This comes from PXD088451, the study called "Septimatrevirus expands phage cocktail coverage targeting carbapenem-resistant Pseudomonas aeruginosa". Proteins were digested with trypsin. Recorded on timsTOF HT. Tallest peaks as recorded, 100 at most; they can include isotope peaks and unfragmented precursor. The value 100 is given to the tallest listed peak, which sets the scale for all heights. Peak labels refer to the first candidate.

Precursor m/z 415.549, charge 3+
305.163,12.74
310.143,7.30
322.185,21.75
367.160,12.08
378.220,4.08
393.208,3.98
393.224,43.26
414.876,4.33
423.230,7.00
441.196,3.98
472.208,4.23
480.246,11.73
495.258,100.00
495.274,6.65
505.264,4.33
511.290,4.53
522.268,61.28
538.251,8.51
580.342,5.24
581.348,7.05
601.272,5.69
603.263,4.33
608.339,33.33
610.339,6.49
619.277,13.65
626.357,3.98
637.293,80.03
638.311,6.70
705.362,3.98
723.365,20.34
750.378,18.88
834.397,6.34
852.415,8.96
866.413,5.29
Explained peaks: 305.163 (y2-NH3) | 310.143 (y5-H2O²⁺) | 322.185 (y2) | 367.160 (internal GPPD) | 393.224 (y3) | 441.196 (internal PDLD) | 495.258 (b5) | 522.268 (y4) | 538.251 (internal PPDLD) | 580.342 (a6) | 608.339 (b6) | 619.277 (y5-H2O) | 637.293 (y5) | 705.362 (b7-H2O) | 723.365 (b7) | 750.378 (y6) | 834.397 (b8-H2O) | 852.415 (b8)
ID: KGPPDLDEAFR
Match probability: 0.99
Mods: none
Theoretical neutral mass: 1243.6197 Da
Share of listed intensity explained: 84%
Cleavages seen: 5 of 10
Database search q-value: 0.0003
Measured neutral mass: 1243.625 Da